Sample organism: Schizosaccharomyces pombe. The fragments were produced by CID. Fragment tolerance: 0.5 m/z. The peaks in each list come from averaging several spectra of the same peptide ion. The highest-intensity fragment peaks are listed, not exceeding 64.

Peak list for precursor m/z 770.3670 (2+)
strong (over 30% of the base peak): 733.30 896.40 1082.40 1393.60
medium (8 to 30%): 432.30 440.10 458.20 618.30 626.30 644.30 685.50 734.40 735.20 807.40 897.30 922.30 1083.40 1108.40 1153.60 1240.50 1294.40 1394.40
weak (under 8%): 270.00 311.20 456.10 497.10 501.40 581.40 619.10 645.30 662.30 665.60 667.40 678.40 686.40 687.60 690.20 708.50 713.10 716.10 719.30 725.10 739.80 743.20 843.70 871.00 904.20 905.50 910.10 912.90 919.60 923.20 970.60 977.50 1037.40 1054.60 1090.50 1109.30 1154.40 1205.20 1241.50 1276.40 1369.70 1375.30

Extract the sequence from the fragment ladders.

Neutral mass 1538.719 Da (precursor m/z 770.3670, 2+).

The y ladder begins at 19.018 (water plus a proton) and is read from the C-terminus:
y 432.30: +413.28 = a stretch that the mass alone does not identify
y 618.30: +186.00 = W
y 733.30: +115.00 = D
y 896.40: +163.10 = Y
y 1082.40: +186.00 = W
y 1153.60: +71.20 = A
y 1240.50: +86.90 = S
y 1369.70: +129.20 = E
Remaining mass between the last y ion and MH+: 170.03 = a mass that would fit A + V, or G + L/I

For the b series, read from the N-terminus and start from a proton (1.007):
b 458.20: +457.19 = a stretch that the mass alone does not identify
b 644.30: +186.10 = W
b 807.40: +163.10 = Y
b 922.30: +114.90 = D
b 1108.40: +186.10 = W
b 1294.40: +186.00 = W
b 1393.60: +99.20 = V
The gap from the last b ion to the whole peptide (MH+, less water) is 128.12, which corresponds to K/Q

The steps fix [170.03]ESAWYDWWV(K/Q), where a mass stands for residues that they leave open.

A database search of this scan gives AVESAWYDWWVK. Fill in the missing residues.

170.03: AV, 170.106 by calculation
Peptide mass: 1538.719 Da (calculated).

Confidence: 0.99
Fragment assignments: 432.30 = y3; 618.30 = y4; 733.30 = y5; 896.40 = y6; 1082.40 = y7; 1153.60 = y8; 1240.50 = y9; 1369.70 = y10; 685.50 = y10^2+; 458.20 = b5; 644.30 = b6; 807.40 = b7; 922.30 = b8; 1108.40 = b9; 1294.40 = b10; 1393.60 = b11; 440.10 = b5-H2O; 626.30 = b6-H2O; 1090.50 = b9-H2O; 1276.40 = b10-H2O; 645.30 = b6 M+1; 734.40 = y5 M+1; 897.30 = y6 M+1; 923.20 = b8 M+1; 1083.40 = y7 M+1; 1109.30 = b9 M+1; 1154.40 = y8 M+1; 1241.50 = y9 M+1; 1394.40 = b11 M+1